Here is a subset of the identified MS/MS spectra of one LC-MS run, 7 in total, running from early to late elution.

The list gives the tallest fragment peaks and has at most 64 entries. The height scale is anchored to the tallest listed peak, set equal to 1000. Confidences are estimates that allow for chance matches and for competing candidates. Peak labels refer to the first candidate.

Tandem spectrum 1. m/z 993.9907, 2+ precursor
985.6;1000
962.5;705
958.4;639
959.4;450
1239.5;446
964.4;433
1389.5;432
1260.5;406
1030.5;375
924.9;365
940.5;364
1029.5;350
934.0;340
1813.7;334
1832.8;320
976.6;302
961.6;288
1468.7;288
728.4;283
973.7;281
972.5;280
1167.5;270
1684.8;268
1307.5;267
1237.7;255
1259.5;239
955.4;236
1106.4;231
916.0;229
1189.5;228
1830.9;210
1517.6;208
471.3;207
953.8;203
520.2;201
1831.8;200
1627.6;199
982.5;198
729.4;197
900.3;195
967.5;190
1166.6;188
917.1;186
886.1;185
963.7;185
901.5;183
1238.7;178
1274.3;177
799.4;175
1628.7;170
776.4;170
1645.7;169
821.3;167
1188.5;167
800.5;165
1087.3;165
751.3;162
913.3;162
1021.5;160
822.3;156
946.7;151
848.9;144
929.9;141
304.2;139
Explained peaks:
304.2  y2
471.3  b2
520.2  y4
728.4  b4
799.4  b5
821.3  y7
900.3  b6
958.4  y8
959.4  y8 M+1
1029.5  b7
1087.3  y9
1166.6  b8
1188.5  y10
1237.7  b9
1238.7  b9 M+1
1259.5  y11
Suggested sequence: (tmt)-LQQEATEHATESEER
Probability correct: 99%
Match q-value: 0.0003

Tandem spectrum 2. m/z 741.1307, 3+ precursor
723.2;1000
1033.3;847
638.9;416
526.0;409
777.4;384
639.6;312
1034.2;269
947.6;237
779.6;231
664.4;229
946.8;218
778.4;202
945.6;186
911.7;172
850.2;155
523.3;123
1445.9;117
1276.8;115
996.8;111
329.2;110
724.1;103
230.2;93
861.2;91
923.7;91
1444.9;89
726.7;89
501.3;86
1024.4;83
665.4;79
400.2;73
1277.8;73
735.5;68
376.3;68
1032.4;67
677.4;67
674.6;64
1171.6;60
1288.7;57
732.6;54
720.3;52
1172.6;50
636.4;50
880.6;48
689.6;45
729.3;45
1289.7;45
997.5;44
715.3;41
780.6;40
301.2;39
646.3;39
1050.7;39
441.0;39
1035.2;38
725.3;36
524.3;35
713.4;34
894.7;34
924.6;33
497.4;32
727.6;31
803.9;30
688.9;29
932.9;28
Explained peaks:
301.2  a1
329.2  b1
376.3  y1
400.2  b2
441.0  y3(2+)
497.4  y4(2+)
501.3  b3
523.3  y2
524.3  y2 M+1
526.0  y5(2+)
636.4  a4
638.9  y7(2+)
664.4  b4
674.6  y8(2+)
723.2  y9(2+)
777.4  b5
778.4  b5 M+1
779.6  y10(2+)
850.2  b12(2+)
861.2  y11(2+)
880.6  y3
911.7  y12(2+)
923.7  b13(2+)
945.6  b7
1050.7  y5
1171.6  b9
1172.6  b9 M+1
1276.8  y7
1277.8  y7 M+1
1444.9  y9
Suggested sequence: (tmt)-VATYLPAPEGLK(tmt)FK(tmt)
Probability correct: 99%
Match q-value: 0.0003

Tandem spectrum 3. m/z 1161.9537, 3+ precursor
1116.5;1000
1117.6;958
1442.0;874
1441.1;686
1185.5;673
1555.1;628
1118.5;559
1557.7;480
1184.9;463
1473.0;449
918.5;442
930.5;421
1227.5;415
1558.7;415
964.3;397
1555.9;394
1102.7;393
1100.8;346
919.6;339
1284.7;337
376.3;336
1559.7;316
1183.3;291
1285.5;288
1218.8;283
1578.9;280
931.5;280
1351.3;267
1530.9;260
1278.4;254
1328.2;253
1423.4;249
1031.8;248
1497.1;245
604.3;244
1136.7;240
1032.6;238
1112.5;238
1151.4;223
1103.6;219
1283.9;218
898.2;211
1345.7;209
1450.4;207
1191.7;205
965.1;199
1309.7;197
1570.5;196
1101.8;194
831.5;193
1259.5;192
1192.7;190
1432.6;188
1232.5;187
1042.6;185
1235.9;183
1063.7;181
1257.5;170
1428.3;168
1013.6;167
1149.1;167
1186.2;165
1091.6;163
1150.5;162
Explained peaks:
376.3  y1
604.3  y3
831.5  y5
918.5  y6
930.5  b7
931.5  b7 M+1
964.3  y16(2+)
1013.6  y7-18
1091.6  y19-18(2+)
1100.8  y19(2+)
1102.7  y8
1103.6  y8 M+1
1116.5  b9
1184.9  y21(2+)
1191.7  b22(2+)
1227.5  b23(2+)
1283.9  b24(2+)
1284.7  b11
1285.5  b11 M+1
1441.1  b27(2+)
1555.1  b29(2+)
1557.7  b14
1558.7  b14 M+1
Suggested sequence: (tmt)-LSQSGEVGEPAGTDPGLDDLDVALSNLEVK(tmt)
Probability correct: 90%
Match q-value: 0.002

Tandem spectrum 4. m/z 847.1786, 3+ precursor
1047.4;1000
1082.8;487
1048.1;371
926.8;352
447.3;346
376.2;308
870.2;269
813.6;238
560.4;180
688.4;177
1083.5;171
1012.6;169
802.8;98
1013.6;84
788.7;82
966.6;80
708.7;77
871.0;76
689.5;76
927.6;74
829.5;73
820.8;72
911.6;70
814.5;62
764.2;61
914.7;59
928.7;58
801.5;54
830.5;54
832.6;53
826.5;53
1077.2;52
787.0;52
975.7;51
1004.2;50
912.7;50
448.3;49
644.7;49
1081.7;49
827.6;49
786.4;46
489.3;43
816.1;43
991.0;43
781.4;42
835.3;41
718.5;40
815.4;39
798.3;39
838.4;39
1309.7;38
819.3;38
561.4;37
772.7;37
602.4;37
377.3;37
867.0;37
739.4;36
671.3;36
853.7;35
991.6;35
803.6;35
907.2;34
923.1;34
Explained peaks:
376.2  y1
377.3  y1 M+1
447.3  y2
448.3  y2 M+1
560.4  y3
561.4  y3 M+1
688.4  y4
689.5  y4 M+1
801.5  y5
813.6  b14(2+)
870.2  b15(2+)
911.6  b7
912.7  b7 M+1
914.7  y6
926.8  b16(2+)
1012.6  b8
1047.4  b18(2+)
1081.7  a9
1082.8  b19(2+)
1309.7  b11
Suggested sequence: (tmt)-AVLDGLLTPAEC(cam)GVLLQLAK(tmt)
Probability correct: 99%
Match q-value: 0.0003

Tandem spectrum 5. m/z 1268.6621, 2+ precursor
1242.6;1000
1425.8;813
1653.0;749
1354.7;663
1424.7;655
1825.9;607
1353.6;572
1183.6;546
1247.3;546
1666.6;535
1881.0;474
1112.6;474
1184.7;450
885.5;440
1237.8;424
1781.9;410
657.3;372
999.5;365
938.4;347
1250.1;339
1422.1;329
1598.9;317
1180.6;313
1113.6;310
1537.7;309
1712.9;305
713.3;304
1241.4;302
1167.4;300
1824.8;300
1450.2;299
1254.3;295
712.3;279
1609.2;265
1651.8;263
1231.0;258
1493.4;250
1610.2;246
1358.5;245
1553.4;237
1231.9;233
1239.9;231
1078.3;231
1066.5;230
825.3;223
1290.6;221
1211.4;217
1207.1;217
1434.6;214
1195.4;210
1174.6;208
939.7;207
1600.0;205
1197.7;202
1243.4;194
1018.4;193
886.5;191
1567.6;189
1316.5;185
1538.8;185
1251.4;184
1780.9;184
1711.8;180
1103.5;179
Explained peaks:
657.3  b4
712.3  y5
825.3  y6
885.5  b6
886.5  b6 M+1
938.4  y7
999.5  b7
1066.5  y8
1112.6  b8
1113.6  b8 M+1
1183.6  b9
1184.7  b9 M+1
1353.6  y11
1424.7  y12
1537.7  y13
1538.8  y13 M+1
1598.9  b13
1600.0  b13 M+1
1651.8  y14
1711.8  b14
1780.9  y15
Suggested sequence: (tmt)-DPSQVENLASSLQLITEC(cam)FR
Probability correct: 99%
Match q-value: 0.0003

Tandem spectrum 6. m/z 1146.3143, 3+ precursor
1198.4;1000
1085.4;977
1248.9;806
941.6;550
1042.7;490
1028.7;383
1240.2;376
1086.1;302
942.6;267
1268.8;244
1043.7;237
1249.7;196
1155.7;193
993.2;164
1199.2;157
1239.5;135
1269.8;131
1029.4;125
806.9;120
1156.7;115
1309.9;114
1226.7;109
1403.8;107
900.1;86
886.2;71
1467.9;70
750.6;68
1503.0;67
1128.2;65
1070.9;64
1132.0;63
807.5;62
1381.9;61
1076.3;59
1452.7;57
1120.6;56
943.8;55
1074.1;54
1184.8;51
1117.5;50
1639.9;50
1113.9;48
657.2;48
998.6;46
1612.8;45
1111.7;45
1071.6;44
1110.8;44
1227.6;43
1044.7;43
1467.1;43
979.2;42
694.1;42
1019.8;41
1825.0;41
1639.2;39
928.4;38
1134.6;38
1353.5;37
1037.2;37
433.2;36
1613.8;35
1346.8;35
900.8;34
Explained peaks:
433.2  y2
806.9  b12(2+)
900.1  b13(2+)
928.4  b14(2+)
941.6  y7
942.6  y7 M+1
993.2  b15(2+)
1028.7  b16(2+)
1042.7  y8
1043.7  y8 M+1
1085.4  b17(2+)
1155.7  y9
1156.7  y9 M+1
1198.4  b19(2+)
1239.5  b20-18(2+)
1248.9  b20(2+)
1268.8  y10
1269.8  y10 M+1
1346.8  b22(2+)
1381.9  y11
1612.8  b12
1613.8  b12 M+1
1825.0  y15
Suggested sequence: (tmt)-DSSTWTVDHQLLWGEALLITPVLQAGK(tmt)
Probability correct: 99%
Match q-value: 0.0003

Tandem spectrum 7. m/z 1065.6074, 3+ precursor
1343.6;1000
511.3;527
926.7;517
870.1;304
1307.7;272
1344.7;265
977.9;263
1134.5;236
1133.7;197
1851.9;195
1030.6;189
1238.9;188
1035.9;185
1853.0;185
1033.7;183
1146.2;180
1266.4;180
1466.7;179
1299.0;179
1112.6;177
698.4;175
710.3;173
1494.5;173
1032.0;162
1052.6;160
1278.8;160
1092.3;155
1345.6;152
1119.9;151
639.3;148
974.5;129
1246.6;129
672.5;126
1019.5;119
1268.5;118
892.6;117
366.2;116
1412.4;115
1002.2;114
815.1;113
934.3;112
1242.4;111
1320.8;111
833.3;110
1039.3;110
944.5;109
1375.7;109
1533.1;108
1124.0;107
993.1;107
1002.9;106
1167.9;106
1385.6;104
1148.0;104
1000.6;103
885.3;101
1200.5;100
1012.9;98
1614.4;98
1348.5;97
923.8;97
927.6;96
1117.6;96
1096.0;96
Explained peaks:
366.2  b2-18
511.3  y5
639.3  y7
672.5  y15(2+)
710.3  y8
870.1  b15(2+)
885.3  b7
926.7  b16(2+)
1019.5  y12-17
1032.0  b18(2+)
1033.7  y22-18(2+)
1124.0  b20(2+)
1133.7  y13
1246.6  y14
1278.8  b24(2+)
1307.7  b25(2+)
1343.6  y15
1344.7  y15 M+1
1348.5  y28(2+)
1851.9  b16
1853.0  b16 M+1
Suggested sequence: (tmt)-GPDAAPFLLGLLTNELPLPSPAAAGAPPAAR
Probability correct: 90%
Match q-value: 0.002

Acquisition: Sample from Homo sapiens. The protease here was trypsin. Acquired on Orbitrap Fusion Lumos with CID. Low-resolution MS/MS; allow 0.5 m/z on fragment masses.